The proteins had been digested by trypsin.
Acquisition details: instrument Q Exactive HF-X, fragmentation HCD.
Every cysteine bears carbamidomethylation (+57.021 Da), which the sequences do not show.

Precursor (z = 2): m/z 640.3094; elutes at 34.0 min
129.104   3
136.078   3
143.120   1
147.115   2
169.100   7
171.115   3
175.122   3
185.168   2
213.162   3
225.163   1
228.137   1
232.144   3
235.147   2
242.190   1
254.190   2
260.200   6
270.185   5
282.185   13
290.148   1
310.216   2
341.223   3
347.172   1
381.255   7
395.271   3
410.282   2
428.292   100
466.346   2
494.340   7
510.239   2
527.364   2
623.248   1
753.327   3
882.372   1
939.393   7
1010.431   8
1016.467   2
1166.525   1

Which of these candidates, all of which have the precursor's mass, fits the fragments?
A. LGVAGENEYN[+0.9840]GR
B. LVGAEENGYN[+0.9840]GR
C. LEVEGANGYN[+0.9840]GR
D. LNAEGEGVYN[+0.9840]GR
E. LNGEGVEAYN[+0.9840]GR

Option A, LGVAGENEYN[+0.9840]GR.

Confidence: 98%
Labelled peaks:
y1: 175.12
y2: 232.14
y3: 347.17
y4: 510.24
y6: 753.33
y7: 882.37
y8: 939.39
y9: 1010.43
y11: 1166.53
b2: 171.12
b3: 270.19
b4: 341.22
a2: 143.12
a3: 242.19
int(GVA): 228.14
immonium Y: 136.08